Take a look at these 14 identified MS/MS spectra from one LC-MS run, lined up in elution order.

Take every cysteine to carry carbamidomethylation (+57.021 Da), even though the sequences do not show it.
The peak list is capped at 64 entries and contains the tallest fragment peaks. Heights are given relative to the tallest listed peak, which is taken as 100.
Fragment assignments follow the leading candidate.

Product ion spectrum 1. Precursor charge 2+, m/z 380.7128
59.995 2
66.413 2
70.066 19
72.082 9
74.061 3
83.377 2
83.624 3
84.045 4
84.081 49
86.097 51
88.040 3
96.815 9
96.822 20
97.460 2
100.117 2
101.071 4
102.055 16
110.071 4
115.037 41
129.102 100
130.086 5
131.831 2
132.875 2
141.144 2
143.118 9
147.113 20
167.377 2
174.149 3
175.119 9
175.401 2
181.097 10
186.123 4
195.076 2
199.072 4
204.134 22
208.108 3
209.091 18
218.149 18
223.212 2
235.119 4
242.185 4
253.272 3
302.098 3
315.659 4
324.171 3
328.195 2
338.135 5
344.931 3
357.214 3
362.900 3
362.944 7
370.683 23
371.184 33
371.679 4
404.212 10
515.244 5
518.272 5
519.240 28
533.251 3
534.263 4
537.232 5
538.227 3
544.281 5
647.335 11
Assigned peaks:
mz,ion
147.113,y1
218.149,y2
404.212,y4
519.240,y5
647.335,y6
324.171,y6^2
242.185,b2
357.214,b3
129.102,y1-H2O
130.086,y1-NH3
315.659,y6-NH3^2
302.098,internal DGE
84.045,imm E-H2O
84.081,imm K-NH3
86.097,imm L/I
88.040,imm D
102.055,imm E
ID: LKDGEAK
Match probability: 95%
Precursor error: -2.1 ppm
Cleavages seen: 5 of 6
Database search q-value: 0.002

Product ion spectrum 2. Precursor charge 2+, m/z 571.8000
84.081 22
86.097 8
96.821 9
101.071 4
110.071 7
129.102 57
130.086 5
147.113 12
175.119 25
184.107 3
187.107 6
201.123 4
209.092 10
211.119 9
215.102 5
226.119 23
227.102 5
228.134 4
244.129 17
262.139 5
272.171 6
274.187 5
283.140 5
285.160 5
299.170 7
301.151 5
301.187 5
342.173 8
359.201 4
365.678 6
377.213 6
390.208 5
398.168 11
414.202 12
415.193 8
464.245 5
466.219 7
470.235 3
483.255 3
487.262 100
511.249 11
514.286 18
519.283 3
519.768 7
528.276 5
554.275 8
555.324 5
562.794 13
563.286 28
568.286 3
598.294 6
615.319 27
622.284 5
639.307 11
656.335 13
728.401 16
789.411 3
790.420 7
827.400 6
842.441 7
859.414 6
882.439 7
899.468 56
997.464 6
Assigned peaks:
mz,ion
175.119,y1
390.208,y4
487.262,y5
615.319,y6
728.401,y7
842.441,y8
899.468,y9
514.286,y10^2
244.129,b2
301.151,b3
415.193,b4
528.276,b5
656.335,b6
470.235,y5-NH3
598.294,y6-NH3
882.439,y9-NH3
226.119,b2-H2O
227.102,b2-NH3
283.140,b3-H2O
398.168,b4-NH3
511.249,b5-NH3
639.307,b6-NH3
562.794,prec-H2O^2
563.286,prec-NH3^2
228.134,internal NL
84.081,imm K-NH3
86.097,imm L/I
101.071,imm Q
ID: DKGNLQPGTGR
Match probability: 99%
Precursor error: +1.3 ppm
Cleavages seen: 8 of 10
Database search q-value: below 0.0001

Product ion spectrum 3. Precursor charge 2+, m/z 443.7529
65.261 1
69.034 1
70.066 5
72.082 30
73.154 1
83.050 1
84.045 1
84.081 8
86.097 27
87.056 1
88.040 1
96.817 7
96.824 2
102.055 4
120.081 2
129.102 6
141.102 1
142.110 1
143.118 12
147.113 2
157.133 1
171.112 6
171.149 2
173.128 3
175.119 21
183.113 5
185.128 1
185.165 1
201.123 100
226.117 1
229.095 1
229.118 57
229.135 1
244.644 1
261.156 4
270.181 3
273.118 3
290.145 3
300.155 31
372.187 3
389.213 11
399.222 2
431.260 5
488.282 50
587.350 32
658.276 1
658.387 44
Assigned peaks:
mz,ion
175.119,y1
290.145,y2
389.213,y3
488.282,y4
244.644,y4^2
587.350,y5
658.387,y6
229.118,b2
300.155,b3
399.222,b4
273.118,y2-NH3
372.187,y3-NH3
88.040,a1
201.123,a2
143.118,internal AV-CO
157.133,internal LA-CO
171.112,internal AV
185.128,internal LA
270.181,internal AVV
72.082,imm V
86.097,imm L/I
ID: DLAVVVDR
Match probability: 99%
Precursor error: -0.8 ppm
Cleavages seen: 6 of 7
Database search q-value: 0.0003

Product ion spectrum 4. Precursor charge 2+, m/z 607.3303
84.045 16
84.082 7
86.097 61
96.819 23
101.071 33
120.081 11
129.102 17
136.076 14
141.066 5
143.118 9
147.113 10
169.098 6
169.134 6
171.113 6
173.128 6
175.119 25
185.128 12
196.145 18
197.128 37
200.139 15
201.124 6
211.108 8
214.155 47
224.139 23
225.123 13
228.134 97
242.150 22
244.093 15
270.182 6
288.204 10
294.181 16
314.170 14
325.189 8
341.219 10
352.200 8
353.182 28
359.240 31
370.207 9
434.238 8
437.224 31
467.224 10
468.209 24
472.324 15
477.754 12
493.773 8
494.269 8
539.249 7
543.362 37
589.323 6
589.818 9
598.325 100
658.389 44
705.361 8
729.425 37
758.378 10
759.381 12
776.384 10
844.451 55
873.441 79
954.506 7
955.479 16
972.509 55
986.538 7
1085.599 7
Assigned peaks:
mz,ion
175.119,y1
288.204,y2
359.240,y3
472.324,y4
543.362,y5
658.389,y6
729.425,y7
844.451,y8
972.509,y9
1085.599,y10
242.150,b2
370.207,b3
954.506,y9-H2O
955.479,y9-NH3
477.754,y9-H2O^2
224.139,b2-H2O
225.123,b2-NH3
352.200,b3-H2O
353.182,b3-NH3
467.224,b4-H2O
468.209,b4-NH3
539.249,b5-NH3
101.071,a1
214.155,a2
598.325,prec-H2O^2
185.128,internal AI
244.093,internal QD
84.045,imm Q-NH3
86.097,imm L/I
ID: QLQDADAIALR
Match probability: 99%
Precursor error: -0.2 ppm
Cleavages seen: 10 of 10
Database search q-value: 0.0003

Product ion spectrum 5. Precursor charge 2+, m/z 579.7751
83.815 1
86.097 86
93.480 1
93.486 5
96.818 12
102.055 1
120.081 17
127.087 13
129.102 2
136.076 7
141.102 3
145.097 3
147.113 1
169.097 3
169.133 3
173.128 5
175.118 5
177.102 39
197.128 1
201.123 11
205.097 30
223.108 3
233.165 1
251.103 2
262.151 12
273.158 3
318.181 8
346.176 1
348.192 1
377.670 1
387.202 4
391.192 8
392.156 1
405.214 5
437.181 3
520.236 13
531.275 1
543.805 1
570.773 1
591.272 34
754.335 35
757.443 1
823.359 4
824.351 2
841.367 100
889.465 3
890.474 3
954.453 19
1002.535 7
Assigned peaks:
mz,ion
175.118,y1
262.151,y2
391.192,y3
520.236,y4
591.272,y5
754.335,y6
377.670,y6^2
841.367,y7
954.453,y8
205.097,b2
318.181,b3
405.214,b4
823.359,y7-H2O
387.202,b4-H2O
177.102,a2
570.773,prec-H2O^2
173.128,internal IS-CO
201.123,internal IS
223.108,internal SY-CO
251.103,internal SY
348.192,internal FIS
86.097,imm L/I
102.055,imm E
120.081,imm F
136.076,imm Y
ID: GFISYAEESR
Match probability: 99%
Precursor error: +0.3 ppm
Cleavages seen: 8 of 9
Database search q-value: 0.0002

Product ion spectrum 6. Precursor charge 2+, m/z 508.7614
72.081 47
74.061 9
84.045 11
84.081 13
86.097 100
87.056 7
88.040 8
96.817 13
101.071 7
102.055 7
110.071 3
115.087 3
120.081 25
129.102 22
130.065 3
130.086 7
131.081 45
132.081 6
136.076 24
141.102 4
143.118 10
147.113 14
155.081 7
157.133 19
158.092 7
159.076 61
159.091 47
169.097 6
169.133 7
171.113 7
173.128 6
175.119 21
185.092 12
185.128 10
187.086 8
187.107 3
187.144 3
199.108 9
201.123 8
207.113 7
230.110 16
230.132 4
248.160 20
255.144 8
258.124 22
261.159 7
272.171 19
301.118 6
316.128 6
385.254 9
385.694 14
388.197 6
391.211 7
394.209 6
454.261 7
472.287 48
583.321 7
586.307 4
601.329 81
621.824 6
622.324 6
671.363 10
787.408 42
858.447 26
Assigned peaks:
mz,ion
175.119,y1
272.171,y2
385.254,y3
472.287,y4
601.329,y5
787.408,y6
394.209,y6^2
858.447,y7
159.076,b2
230.110,b3
158.092,y1-NH3
255.144,y2-NH3
583.321,y5-H2O
385.694,y6-NH3^2
131.081,a2
173.128,internal SL-CO
201.123,internal SL
258.124,internal AW
316.128,internal WE
84.045,imm E-H2O
86.097,imm L/I
102.055,imm E
159.091,imm W
ID: SAAWESLPR
Match probability: 99%
Precursor error: -0.4 ppm
Cleavages seen: 7 of 8
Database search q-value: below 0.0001

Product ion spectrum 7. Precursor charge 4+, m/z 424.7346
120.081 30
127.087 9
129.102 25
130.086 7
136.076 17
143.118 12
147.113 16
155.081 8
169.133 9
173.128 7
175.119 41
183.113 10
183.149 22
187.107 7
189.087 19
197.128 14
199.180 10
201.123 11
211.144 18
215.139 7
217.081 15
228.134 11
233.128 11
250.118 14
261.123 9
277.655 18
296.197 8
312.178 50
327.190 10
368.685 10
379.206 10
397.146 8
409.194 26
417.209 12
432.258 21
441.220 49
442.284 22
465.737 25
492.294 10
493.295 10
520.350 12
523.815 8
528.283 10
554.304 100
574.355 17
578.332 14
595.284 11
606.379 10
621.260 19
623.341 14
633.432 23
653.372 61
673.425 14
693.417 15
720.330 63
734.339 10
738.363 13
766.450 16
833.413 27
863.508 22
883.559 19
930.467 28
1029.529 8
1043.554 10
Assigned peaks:
mz,ion
175.119,y1
312.178,y2
441.220,y3
554.304,y4
277.655,y4^2
653.372,y5
327.190,y5^2
766.450,y6
863.508,y7
432.258,y7^2
528.283,y14^3
734.339,b7
833.413,b8
417.209,b8^2
930.467,b9
465.737,b9^2
1043.554,b10
143.118,a2
169.133,internal PV-CO
183.149,internal PL-CO
197.128,internal PV
211.144,internal PL
296.197,internal PVV
ID: LGDDHPVVPLVLEHR
Match probability: 99%
Precursor error: -0.7 ppm
Cleavages seen: 9 of 14
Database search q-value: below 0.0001

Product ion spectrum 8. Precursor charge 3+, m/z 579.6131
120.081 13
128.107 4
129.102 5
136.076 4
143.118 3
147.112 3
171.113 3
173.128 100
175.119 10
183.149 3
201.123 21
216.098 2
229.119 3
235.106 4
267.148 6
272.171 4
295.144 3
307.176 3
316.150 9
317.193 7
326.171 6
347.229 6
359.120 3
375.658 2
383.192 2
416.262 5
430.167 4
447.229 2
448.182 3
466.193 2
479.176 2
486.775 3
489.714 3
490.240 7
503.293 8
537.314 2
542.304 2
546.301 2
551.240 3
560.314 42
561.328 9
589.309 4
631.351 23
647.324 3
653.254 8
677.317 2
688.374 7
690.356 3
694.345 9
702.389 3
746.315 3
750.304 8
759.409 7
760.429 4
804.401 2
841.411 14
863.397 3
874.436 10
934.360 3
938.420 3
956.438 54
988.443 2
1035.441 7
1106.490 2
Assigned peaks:
mz,ion
175.119,y1
317.193,y3
416.262,y4
503.293,y5
560.314,y6
631.351,y7
702.389,y8
759.409,y9
874.436,y10
295.144,b2
653.254,b5
750.304,b6
863.397,b7
1035.441,b9
542.304,y6-H2O
307.176,y7-H2O^2
267.148,a2
216.098,internal AGS
326.171,internal DPL
359.120,internal QDD
383.192,internal PLDG
120.081,imm F
ID: FFQDDPLDGAAGSVAAR
Match probability: 99%
Precursor error: +0.5 ppm
Cleavages seen: 12 of 16
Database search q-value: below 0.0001

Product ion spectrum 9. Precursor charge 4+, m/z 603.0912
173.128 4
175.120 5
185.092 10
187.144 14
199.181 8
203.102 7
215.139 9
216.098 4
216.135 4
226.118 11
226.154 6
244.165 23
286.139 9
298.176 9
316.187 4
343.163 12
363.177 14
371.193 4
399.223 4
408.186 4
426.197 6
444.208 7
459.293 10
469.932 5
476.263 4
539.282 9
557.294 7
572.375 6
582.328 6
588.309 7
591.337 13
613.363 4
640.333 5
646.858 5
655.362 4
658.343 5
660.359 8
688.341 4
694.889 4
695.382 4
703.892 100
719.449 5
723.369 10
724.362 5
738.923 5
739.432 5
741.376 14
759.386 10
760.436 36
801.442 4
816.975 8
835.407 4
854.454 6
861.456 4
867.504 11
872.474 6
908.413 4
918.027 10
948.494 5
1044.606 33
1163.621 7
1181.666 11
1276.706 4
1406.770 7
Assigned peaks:
mz,ion
244.165,y2
459.293,y4
572.375,y5
719.449,y6
1044.606,y9
1181.666,y10
591.337,y10^2
655.362,y11^2
1406.770,y12
703.892,y12^2
760.436,y13^2
816.975,y14^2
867.504,y15^2
918.027,y16^2
226.154,y2-H2O
582.328,y10-H2O^2
646.858,y11-NH3^2
694.889,y12-H2O^2
695.382,y12-NH3^2
343.163,b4-H2O
444.208,b5-H2O
557.294,b6-H2O
658.343,b7-H2O
759.386,b8-H2O
872.474,b9-H2O
185.092,internal TT-H2O
187.144,internal TL-CO
203.102,internal TT
215.139,internal TL
216.135,internal SK
226.118,internal PQ
298.176,internal TTL-H2O
316.187,internal TTL
363.177,internal PQH
476.263,internal LPQH
688.341,internal PQHPDI
ID: SATTTLTTILPQHPDIFISKPK
Match probability: 99%
Precursor error: +1.7 ppm
Cleavages seen: 12 of 21
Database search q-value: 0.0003

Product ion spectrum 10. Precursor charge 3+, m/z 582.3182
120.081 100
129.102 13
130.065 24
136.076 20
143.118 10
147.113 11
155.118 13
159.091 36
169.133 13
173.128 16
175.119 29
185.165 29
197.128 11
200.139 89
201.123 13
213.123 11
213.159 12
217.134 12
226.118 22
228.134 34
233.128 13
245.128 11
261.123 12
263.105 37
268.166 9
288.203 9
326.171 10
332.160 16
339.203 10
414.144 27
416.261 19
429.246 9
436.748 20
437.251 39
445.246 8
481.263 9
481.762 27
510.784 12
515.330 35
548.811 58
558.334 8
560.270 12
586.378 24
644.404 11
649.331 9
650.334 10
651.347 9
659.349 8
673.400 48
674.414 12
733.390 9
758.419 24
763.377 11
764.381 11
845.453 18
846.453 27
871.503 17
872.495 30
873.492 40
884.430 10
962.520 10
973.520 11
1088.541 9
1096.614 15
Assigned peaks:
mz,ion
175.119,y1
288.203,y2
416.261,y3
515.330,y4
673.400,y6
973.520,y9
1088.541,y10
213.159,b2
185.165,a2
332.160,internal PYA
445.246,internal PYAL
560.270,internal PYALD
136.076,imm Y
159.091,imm W
ID: LVPYALDGGWSAVQLR
Match probability: 99%
Precursor error: +1.1 ppm
Cleavages seen: 8 of 15
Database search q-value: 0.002

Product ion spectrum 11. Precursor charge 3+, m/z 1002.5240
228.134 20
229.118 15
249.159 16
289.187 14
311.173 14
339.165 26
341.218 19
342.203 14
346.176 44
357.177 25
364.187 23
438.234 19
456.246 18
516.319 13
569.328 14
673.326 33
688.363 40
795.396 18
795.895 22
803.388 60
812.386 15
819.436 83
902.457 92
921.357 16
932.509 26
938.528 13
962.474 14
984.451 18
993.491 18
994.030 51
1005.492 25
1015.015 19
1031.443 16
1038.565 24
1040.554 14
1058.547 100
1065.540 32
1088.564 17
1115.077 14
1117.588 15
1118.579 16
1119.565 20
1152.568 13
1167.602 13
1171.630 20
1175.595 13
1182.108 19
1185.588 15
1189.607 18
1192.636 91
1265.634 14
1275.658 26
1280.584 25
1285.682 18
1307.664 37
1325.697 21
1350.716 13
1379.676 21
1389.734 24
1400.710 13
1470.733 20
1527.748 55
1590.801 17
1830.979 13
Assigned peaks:
mz,ion
289.187,y3
516.319,y5
688.363,y7
803.388,y8
902.457,y9
1058.547,y11
1171.630,y12
1285.682,y14
1400.710,y15
1088.564,y22^2
1275.658,y25^2
229.118,b2
357.177,b4
456.246,b5
569.328,b6
339.165,b4-H2O
438.234,b5-H2O
228.134,internal VGA
341.218,internal GAVL
ID: EVGAVLFNPHVITVEDGGLGVVDGDQVAAK
Match probability: 90%
Precursor error: -0.1 ppm
Cleavages seen: 14 of 29
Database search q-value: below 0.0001

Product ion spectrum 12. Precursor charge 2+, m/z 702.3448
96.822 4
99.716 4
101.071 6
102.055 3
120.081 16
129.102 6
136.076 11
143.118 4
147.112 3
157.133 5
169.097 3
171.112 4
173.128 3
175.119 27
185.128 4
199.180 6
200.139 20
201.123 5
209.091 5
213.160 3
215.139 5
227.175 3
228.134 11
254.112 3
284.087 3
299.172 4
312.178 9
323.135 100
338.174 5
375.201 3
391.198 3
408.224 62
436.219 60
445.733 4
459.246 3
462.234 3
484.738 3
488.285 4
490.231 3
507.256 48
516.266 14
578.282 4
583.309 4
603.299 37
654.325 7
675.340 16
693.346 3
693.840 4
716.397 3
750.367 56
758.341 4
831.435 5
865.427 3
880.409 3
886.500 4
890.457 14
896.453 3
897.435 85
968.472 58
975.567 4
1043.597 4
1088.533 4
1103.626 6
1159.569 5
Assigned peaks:
mz,ion
175.119,y1
312.178,y2
459.246,y3
516.266,y4
603.299,y5
750.367,y6
897.435,y7
968.472,y8
484.738,y8^2
209.091,b2
323.135,b3
436.219,b4
507.256,b5
654.325,b6
880.409,y7-NH3
490.231,b5-NH3
408.224,a4
693.346,prec-H2O^2
157.133,internal LA-CO
185.128,internal LA
200.139,internal NL-CO
228.134,internal NL
299.172,internal NLA
101.071,imm Q
120.081,imm F
ID: [-17.0265]-QPNLAFFSGFHR
Match probability: 99%
Precursor error: -2.3 ppm
Cleavages seen: 10 of 11
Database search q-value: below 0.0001

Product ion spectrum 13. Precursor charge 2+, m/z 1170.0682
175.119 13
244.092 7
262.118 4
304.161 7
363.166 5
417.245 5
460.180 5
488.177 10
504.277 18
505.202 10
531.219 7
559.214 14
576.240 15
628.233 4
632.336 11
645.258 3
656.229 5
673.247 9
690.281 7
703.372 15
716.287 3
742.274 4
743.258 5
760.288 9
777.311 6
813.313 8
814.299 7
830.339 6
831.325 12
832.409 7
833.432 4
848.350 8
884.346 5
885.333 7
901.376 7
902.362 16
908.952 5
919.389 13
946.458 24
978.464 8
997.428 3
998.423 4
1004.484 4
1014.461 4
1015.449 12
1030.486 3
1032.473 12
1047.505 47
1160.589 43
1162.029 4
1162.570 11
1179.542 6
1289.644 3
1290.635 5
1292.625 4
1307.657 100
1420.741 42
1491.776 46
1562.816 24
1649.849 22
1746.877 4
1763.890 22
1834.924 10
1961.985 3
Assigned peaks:
mz,ion
175.119,y1
304.161,y2
417.245,y3
504.277,y4
632.336,y5
703.372,y6
832.409,y7
946.458,y8
1047.505,y9
1160.589,y10
1307.657,y11
1420.741,y12
1491.776,y13
1562.816,y14
1649.849,y15
1763.890,y16
1834.924,y17
244.092,b3
505.202,b5
576.240,b6
690.281,b7
777.311,b8
848.350,b9
919.389,b10
1032.473,b11
1179.542,b12
1292.625,b13
1030.486,y9-NH3
1289.644,y11-H2O
1290.635,y11-NH3
1746.877,y16-NH3
488.177,b5-NH3
559.214,b6-NH3
760.288,b8-NH3
830.339,b9-H2O
831.325,b9-NH3
901.376,b10-H2O
902.362,b10-NH3
1014.461,b11-H2O
1015.449,b11-NH3
1004.484,a11
262.118,internal FN
ID: AGDFNANSAAIFLTNEAQSLER
Match probability: 99%
Precursor error: +1.2 ppm
Cleavages seen: 18 of 21
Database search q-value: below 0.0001

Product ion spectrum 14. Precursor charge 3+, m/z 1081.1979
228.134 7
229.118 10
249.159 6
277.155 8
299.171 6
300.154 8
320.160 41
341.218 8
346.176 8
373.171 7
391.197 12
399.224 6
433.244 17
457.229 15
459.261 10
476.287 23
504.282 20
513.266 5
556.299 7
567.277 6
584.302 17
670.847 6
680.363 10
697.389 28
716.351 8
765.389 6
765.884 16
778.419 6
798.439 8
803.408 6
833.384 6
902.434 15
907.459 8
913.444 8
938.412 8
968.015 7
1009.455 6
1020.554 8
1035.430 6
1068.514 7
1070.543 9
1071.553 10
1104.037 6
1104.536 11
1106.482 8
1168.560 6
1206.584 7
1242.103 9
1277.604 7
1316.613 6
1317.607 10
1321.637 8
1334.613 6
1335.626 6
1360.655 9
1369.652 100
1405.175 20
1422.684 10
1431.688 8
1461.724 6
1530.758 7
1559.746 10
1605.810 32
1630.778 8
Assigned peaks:
mz,ion
778.419,y7
907.459,y8
1020.554,y9
1422.684,y13
1559.746,y14
1630.778,y15
1068.514,y20^2
1104.037,y21^2
1168.560,y22^2
1242.103,y23^2
1277.604,y24^2
1369.652,y26^2
1405.175,y27^2
1461.724,y28^2
320.160,b3
433.244,b4
504.282,b5
1360.655,y26-H2O^2
476.287,a5
229.118,internal DI
249.159,internal YL-CO
277.155,internal YL
300.154,internal ADI
1104.536,y21^2 M+1
ID: GVYLAPSAFEAGFTSLAHSEADIEATVNAFR
Match probability: 90%
Precursor error: -0.3 ppm
Cleavages seen: 14 of 30
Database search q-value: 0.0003

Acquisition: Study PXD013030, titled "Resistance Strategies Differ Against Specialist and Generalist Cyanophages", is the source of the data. The digesting enzyme was trypsin. Instrument: Q Exactive (fragmentation by HCD).